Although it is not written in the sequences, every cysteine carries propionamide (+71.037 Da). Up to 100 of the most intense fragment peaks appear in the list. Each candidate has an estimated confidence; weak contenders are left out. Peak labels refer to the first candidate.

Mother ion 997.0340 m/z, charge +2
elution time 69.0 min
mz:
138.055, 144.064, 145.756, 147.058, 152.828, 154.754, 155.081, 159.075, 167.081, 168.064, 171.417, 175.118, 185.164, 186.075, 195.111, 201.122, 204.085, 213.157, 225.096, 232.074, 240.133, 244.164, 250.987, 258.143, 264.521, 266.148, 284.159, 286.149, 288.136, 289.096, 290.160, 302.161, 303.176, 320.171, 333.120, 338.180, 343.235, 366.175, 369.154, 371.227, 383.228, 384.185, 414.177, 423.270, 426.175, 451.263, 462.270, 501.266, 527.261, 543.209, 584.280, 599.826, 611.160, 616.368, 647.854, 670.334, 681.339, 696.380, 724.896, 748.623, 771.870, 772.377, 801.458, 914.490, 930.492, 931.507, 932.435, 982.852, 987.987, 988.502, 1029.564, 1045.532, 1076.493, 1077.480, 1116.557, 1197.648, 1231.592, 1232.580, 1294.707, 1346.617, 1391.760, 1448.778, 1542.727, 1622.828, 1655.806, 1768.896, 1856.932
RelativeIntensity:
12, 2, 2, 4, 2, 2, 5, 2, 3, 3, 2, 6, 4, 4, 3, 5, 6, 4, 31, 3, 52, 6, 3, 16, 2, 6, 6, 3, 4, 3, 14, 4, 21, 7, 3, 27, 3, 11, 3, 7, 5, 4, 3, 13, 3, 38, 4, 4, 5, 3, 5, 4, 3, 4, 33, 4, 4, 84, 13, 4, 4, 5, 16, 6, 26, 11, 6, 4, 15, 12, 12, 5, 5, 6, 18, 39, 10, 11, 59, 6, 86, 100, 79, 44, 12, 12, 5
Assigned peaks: {"175.118": "y1 +R", "303.176": "y3 +GA", "616.368": "y6 +SLI", "801.458": "y8 +NA", "930.492": "y9 +E", "1029.564": "y10 +V", "1197.648": "y12 +PA", "1294.707": "y13 +P", "647.854": "y13^2+", "1391.760": "y14 +P", "696.380": "y14^2+", "1448.778": "y15 +G", "724.896": "y15^2+", "1622.828": "y16 +C", "159.075": "b2 +GT", "258.143": "b3 +V", "371.227": "b4 +L", "286.149": "y3-NH3", "240.133": "b3-H2O", "527.261": "b5-H2O", "584.280": "b6-H2O", "681.339": "b7-H2O", "1045.532": "b11-H2O", "343.235": "a4", "988.502": "p-NH3^2+", "155.081": "internal GP", "185.164": "internal VL-CO", "195.111": "internal PP", "201.122": "internal TV", "213.157": "internal VL", "232.074": "internal CG", "266.148": "internal PPA", "288.136": "internal LC", "426.175": "internal CGPP", "462.270": "internal PPPAV"}
Possible peptides:
- GTVLCGPPPAVENASLIGAR (confidence 0.99)
Mods: only the fixed ones | Precursor mass error: +3.6 ppm | Intensity explained: 61% | Cleavages seen: 13 of 19 | Protein: Neurocan core protein (NCAN, O14594) | Residues: 1211-1230 | Taxon: Homo sapiens | Measured neutral mass: 1992.053 Da

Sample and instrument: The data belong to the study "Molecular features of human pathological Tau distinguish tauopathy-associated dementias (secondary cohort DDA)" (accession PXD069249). Sample species: Homo sapiens. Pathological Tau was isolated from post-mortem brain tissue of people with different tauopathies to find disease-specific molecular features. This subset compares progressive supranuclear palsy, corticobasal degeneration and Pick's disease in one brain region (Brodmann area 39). The sample: material: brain tissue, Brodmann area 39; extract: sarkosyl-insoluble fraction; clinical group: Pick's disease. The peptides come from proteins digested with trypsin. Setup: Q Exactive HF, HCD.